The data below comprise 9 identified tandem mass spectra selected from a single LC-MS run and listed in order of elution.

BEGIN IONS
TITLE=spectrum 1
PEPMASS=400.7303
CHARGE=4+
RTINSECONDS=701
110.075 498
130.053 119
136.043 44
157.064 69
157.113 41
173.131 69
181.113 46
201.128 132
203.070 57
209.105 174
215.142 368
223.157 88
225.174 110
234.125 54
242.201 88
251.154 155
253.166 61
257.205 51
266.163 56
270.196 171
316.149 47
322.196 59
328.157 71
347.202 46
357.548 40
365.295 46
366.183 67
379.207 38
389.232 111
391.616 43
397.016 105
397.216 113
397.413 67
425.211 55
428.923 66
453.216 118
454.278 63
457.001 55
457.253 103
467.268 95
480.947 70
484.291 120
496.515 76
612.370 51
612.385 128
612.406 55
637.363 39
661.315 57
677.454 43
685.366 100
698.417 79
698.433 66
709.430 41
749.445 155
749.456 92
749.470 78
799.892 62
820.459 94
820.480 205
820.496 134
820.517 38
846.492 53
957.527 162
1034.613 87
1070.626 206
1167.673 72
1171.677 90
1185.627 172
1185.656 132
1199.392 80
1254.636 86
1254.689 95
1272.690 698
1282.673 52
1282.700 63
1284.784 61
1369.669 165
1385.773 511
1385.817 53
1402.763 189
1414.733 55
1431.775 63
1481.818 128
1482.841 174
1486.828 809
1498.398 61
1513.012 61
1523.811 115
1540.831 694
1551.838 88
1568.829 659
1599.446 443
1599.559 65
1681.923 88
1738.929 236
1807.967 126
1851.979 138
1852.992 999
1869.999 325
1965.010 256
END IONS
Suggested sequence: LSDLHAHKLRVDPV (confidence 99%)
Modified residues: none
Chemical formula: C71H118N22O20
Calculated mass: 1598.8893 Da
Assignments: imm. H at 110.075, a2 at 173.131, b2 at 201.128, y2 at 215.142, b3 at 316.149, y11+++ at 428.923, y12+++ at 467.268, y6 at 698.417, y9 at 1034.613, b10 at 1171.677, y11 at 1284.784, b12 at 1385.773, b13 at 1482.841, y13 at 1486.828

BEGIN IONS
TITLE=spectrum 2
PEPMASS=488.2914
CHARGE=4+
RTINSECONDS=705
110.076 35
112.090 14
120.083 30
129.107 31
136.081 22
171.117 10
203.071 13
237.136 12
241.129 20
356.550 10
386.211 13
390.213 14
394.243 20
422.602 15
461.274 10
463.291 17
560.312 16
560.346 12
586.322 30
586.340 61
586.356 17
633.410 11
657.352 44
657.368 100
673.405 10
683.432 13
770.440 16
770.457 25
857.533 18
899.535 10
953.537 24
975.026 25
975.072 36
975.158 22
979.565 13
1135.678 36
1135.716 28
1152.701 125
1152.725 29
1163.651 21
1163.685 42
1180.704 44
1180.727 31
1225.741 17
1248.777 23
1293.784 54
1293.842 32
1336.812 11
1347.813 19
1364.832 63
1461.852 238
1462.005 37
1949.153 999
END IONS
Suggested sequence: VARYRPRAPIIAVTRNP (confidence 90%)
Modified residues: none
Chemical formula: C87H148N30O21
Calculated mass: 1949.1435 Da
Assignments: imm. R-NH3 at 112.090, b2 at 171.117, b4-NH3++ at 237.136, b9+++ at 356.550, y3 at 386.211, b10+++ at 394.243, y5 at 586.322, y6 at 657.368, y7 at 770.457, b7 at 899.535, b8-NH3 at 953.537, a10 at 1152.725, b10-NH3 at 1163.685, b10 at 1180.704, b11 at 1293.784, b12-NH3 at 1347.813, b12 at 1364.832

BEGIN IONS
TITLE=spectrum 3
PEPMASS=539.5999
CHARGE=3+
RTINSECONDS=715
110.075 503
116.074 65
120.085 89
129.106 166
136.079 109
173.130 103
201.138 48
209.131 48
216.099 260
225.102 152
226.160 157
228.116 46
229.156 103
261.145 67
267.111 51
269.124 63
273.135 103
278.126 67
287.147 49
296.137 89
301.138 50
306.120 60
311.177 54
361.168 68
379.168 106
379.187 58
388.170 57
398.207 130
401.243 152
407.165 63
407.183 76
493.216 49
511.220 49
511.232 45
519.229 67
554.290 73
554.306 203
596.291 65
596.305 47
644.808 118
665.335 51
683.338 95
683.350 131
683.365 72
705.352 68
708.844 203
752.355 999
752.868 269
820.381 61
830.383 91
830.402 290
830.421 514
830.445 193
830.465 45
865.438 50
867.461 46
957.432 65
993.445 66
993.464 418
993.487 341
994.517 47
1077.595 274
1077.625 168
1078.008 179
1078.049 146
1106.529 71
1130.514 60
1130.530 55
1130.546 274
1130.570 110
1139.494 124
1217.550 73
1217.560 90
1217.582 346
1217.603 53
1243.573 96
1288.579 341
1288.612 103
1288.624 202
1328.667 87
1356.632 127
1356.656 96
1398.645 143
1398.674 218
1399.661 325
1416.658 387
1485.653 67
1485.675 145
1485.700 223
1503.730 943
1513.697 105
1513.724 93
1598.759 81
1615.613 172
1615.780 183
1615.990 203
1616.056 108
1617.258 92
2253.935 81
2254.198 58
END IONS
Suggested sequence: ISQASHYFERHLE (confidence 99%)
Modified residues: none
Chemical formula: C72H105N21O22
Calculated mass: 1615.7743 Da
Assignments: a2 at 173.130, y2 at 261.145, int(ASH-H2O) at 278.126, int(ASH) at 296.137, b3-H2O at 311.177, y3 at 398.207, y4 at 554.306, int(YFER) at 596.291, y10++ at 644.808, y5-H2O at 665.335, y5 at 683.350, y11++ at 708.844, y12++ at 752.355, y12++ iso1 at 752.868, y6 at 830.421, y7 at 993.487, y8 at 1130.530, y9 at 1217.560, y10 at 1288.612, a11 at 1328.667, b11 at 1356.656, y11-H2O at 1398.645, y11-NH3 at 1399.661, y11 at 1416.658, y12-H2O at 1485.675, y12 at 1503.730

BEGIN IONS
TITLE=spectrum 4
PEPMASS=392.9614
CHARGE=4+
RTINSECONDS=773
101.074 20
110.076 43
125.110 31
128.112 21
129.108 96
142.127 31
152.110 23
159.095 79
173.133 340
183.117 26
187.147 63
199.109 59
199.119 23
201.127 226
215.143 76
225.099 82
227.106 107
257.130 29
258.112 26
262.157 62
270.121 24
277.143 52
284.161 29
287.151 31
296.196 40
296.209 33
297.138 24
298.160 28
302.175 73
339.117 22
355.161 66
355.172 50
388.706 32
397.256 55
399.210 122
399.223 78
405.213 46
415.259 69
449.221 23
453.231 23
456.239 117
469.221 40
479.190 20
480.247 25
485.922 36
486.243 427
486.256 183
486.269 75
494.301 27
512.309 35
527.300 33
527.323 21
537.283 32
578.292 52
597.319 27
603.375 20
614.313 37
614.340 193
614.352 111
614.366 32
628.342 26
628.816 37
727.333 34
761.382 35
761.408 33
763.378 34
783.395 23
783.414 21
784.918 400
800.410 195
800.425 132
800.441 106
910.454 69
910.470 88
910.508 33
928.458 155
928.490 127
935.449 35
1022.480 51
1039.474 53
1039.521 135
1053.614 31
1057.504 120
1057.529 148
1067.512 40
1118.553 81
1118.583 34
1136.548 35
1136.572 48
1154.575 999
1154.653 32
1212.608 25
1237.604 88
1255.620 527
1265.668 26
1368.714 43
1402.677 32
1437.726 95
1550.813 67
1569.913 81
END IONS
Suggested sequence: LSLTPEQWKSHRS (confidence 99%)
Modified residues: none
Chemical formula: C69H109N21O21
Calculated mass: 1567.8107 Da
Assignments: imm. Q at 101.074, imm. W at 159.095, a2 at 173.133, b2-H2O at 183.117, int(LT-CO) at 187.147, int(TP) at 199.109, b2 at 201.127, int(LT) at 215.143, int(SH) at 225.099, int(PE) at 227.106, int(EQ) at 258.112, y2 at 262.157, int(SLT-H2O) at 284.161, b3-H2O at 296.196, int(SLT) at 302.175, int(PEQ) at 355.161, prec-NH3++++ at 388.706, b4-H2O at 397.256, y3 at 399.210, int(SLTP) at 399.223, b4 at 415.259, y7-NH3++ at 456.239, y4-NH3 at 469.221, y12+++ at 485.922, y4 at 486.243, b5-H2O at 494.301, b5 at 512.309, y5-NH3 at 597.319, y5 at 614.340, y6-NH3 at 783.395, prec++ at 784.918, y6 at 800.410, y7-H2O at 910.470, y7 at 928.490, y8-H2O at 1039.521, y8 at 1057.529, y9-H2O at 1136.548, y9 at 1154.575, y10-H2O at 1237.604, y10 at 1255.620, y11 at 1368.714, y12-H2O at 1437.726

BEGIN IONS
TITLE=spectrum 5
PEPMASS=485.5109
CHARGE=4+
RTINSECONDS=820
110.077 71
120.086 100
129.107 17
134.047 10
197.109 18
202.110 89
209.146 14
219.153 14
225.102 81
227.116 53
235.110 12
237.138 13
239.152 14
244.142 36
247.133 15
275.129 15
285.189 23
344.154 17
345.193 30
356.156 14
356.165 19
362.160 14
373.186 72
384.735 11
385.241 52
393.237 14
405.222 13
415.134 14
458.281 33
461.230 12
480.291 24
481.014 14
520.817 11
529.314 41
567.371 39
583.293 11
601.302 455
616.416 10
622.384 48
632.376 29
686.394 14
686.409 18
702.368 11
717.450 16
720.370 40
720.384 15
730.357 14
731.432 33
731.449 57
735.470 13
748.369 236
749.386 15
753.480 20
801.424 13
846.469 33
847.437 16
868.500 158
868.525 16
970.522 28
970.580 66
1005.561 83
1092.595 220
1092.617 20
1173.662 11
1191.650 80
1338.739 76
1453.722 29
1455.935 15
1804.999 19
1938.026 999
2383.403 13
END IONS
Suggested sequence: SRELDFVSHHVRTKLD (confidence 99%)
Modified residues: none
Chemical formula: C84H135N27O26
Calculated mass: 1938.0072 Da
Assignments: y1 at 134.047, int(SH-CO) at 197.109, int(SH) at 225.102, b2-NH3 at 227.116, int(HV) at 237.138, b2 at 244.142, y2 at 247.133, int(HH) at 275.129, int(SHH-H2O) at 344.154, a3 at 345.193, b3-NH3 at 356.156, int(SHH) at 362.160, b3 at 373.186, int(HVR) at 393.237, int(VSHH) at 461.230, prec-H2O++++ at 481.014, b5-H2O at 583.293, b5 at 601.302, y5 at 632.376, a6 at 720.370, b6-H2O at 730.357, y6 at 731.449, b6 at 748.369, b7 at 847.437, y7 at 868.500, y8 at 1005.561, y9 at 1092.595, y10-H2O at 1173.662, y10 at 1191.650, y11 at 1338.739

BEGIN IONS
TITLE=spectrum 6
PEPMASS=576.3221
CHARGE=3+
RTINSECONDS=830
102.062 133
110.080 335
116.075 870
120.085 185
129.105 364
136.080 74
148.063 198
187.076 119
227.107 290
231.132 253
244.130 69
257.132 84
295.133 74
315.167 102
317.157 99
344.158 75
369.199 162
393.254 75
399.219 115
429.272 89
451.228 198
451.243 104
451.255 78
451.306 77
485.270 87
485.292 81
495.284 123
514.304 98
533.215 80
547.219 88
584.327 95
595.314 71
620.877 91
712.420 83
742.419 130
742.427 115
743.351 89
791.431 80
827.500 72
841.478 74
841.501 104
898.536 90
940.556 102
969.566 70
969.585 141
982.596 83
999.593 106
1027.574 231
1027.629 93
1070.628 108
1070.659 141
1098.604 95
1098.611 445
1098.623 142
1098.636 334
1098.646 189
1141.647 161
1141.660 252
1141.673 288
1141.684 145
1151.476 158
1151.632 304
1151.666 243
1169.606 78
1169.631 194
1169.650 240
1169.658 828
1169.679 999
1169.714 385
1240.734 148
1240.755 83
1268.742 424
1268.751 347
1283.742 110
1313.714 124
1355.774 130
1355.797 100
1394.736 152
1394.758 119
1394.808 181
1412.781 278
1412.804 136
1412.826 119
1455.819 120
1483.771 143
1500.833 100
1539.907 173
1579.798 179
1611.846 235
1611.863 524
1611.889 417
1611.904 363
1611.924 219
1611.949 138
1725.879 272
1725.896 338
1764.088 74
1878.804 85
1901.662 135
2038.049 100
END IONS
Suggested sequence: AEKGVRTLTAAAVSGAQP (confidence 99%)
Modified residues: none
Chemical formula: C73H127N23O25
Calculated mass: 1725.9373 Da
Assignments: y1 at 116.075, y2-NH3 at 227.107, y2 at 244.130, y3 at 315.167, int(SGAQ) at 344.158, b5 at 485.270, b10++ at 514.304, b7 at 742.419, a10 at 999.593, b10 at 1027.574, a11 at 1070.628, b11 at 1098.623, a12 at 1141.673, b12-H2O at 1151.666, b12 at 1169.658, a13 at 1240.734, b13 at 1268.742, b14 at 1355.774, b15-H2O at 1394.758, b15 at 1412.781, b17 at 1611.889

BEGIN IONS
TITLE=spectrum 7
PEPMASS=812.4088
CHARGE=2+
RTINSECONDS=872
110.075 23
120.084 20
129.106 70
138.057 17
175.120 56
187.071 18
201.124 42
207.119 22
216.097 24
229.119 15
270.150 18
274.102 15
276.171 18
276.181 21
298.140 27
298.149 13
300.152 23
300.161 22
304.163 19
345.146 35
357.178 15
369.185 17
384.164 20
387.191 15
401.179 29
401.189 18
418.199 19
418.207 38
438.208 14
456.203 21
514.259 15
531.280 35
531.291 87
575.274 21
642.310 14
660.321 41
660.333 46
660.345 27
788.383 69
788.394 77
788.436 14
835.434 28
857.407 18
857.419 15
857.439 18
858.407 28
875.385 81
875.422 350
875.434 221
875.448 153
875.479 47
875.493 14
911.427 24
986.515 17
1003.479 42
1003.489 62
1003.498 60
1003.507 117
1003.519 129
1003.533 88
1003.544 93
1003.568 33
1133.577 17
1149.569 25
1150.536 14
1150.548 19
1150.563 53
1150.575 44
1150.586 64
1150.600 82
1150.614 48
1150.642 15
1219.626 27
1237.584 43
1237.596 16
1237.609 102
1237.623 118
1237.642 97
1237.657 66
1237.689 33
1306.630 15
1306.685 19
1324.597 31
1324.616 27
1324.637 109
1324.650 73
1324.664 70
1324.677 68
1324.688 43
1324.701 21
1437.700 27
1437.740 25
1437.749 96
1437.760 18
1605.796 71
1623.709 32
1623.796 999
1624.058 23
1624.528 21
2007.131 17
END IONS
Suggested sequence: ADLSSFKSQELNER (confidence 99%)
Modified residues: none
Chemical formula: C68H110N20O26
Calculated mass: 1622.7900 Da
Assignments: y1 at 175.120, b2 at 187.071, b3 at 300.152, y2 at 304.163, int(SQE) at 345.146, int(ELN) at 357.178, b4 at 387.191, y3-NH3 at 401.179, y3 at 418.207, b5-H2O at 456.203, y4-NH3 at 514.259, y4 at 531.291, y5 at 660.333, y6 at 788.394, y7-H2O at 857.407, y7-NH3 at 858.407, y7 at 875.422, y8 at 1003.519, y9-NH3 at 1133.577, y9 at 1150.586, y10-H2O at 1219.626, y10 at 1237.623, y11-H2O at 1306.630, y11 at 1324.650, y12 at 1437.740, prec at 1623.796

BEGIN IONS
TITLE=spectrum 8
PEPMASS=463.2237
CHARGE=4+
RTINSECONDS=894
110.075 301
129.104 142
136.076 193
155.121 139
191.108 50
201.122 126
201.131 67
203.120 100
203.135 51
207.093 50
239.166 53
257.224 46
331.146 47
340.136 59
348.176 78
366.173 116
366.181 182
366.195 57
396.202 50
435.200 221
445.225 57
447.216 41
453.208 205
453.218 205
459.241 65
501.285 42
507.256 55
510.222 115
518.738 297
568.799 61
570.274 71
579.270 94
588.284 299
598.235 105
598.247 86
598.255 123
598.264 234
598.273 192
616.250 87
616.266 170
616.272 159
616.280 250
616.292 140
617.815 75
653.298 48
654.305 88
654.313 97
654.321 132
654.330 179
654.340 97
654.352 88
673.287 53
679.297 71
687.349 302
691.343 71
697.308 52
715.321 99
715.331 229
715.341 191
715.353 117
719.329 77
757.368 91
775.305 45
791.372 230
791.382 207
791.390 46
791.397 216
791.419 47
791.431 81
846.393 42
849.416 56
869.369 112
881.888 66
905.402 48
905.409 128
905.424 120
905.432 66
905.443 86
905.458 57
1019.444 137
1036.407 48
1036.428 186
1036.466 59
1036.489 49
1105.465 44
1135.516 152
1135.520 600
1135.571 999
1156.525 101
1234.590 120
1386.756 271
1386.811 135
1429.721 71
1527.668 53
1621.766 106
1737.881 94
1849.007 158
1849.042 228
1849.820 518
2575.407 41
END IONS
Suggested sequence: DLHSYVVMNHGRSYTA (confidence 99%)
Modified residues: none
Chemical formula: C80H120N24O25S
Calculated mass: 1848.8577 Da
Assignments: imm. Y at 136.076, y2 at 191.108, a2 at 201.122, b3-H2O at 348.176, b3 at 366.181, y7++ at 396.202, b4-H2O at 435.200, b4 at 453.208, y8++ at 453.218, y9-NH3++ at 510.222, y9++ at 518.738, a5 at 588.284, b5-H2O at 598.264, b5 at 616.272, y11++ at 617.815, y6 at 654.321, a6 at 687.349, b6 at 715.341, y7 at 791.382, y8 at 905.424, y9-NH3 at 1019.444, y9 at 1036.466, y10 at 1135.520, y11 at 1234.590, y14 at 1621.766

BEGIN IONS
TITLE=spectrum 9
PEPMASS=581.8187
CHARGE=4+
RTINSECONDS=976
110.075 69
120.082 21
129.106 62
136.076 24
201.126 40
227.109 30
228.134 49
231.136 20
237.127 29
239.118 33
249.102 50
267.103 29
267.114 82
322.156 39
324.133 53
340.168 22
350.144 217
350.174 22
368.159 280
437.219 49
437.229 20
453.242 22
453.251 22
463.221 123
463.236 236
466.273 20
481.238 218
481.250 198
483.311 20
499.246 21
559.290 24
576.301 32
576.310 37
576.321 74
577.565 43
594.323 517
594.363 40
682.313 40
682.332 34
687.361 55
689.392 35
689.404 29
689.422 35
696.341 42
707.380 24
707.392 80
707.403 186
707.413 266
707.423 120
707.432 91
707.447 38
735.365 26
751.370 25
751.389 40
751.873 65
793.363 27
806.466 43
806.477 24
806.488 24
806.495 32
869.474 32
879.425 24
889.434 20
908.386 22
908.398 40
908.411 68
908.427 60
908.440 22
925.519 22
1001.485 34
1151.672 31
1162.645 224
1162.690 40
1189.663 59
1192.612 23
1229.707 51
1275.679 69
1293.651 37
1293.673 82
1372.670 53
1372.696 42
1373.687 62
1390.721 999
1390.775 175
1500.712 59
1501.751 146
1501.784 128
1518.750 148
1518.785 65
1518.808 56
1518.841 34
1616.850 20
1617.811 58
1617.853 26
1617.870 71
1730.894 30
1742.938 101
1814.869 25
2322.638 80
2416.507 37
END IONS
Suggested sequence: (ac)-SHTILLVQPTKRPEGRTYAD (confidence 90%); alternatively (ac)-SHTILLVQPTKRPEGRYTAD (confidence 10%)
The peaks leave doubt about the order of one residue pair.
Modified residues: acetylation on the N-terminus
Chemical formula: C102H166N30O32
Calculated mass: 2323.2284 Da
Assignments for the leading candidate: imm. Y at 136.076, int(VQ) at 228.134, a2 at 239.118, b2-H2O at 249.102, b2 at 267.114, a3 at 340.168, b3-H2O at 350.144, b3 at 368.159, a4 at 453.242, b4-H2O at 463.236, b4 at 481.238, int(PTKR) at 483.311, b5-H2O at 576.310, prec-NH3++++ at 577.565, b5 at 594.323, y6 at 682.313, y12-NH3++ at 687.361, b6-H2O at 689.404, b18+++ at 707.392, b6 at 707.413, y13-NH3++ at 751.370, y7-H2O at 793.363, b7 at 806.477, y8 at 908.411, y10 at 1192.612, y11-H2O at 1275.679, y11 at 1293.651, y12-H2O at 1372.696, y12-NH3 at 1373.687, y12 at 1390.721, y13-H2O at 1500.712, y13-NH3 at 1501.751, y13 at 1518.750, y14 at 1617.853, y15 at 1730.894

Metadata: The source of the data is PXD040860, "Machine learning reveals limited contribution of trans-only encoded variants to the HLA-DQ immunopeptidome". The material is from Homo sapiens. Sample details: run type: fraction series; strain: IHW09100; material: HLA-homozygous B lymphoblastoid cells; medium: RPMI with 15% fetal bovine serum and sodium pyruvate; extract: HLA-DQ-bound peptides (SPVL3 antibody affinity eluate); fraction: RP-HPLC fraction 19. No protease was added before measurement. The measurements were made on TripleTOF 5600.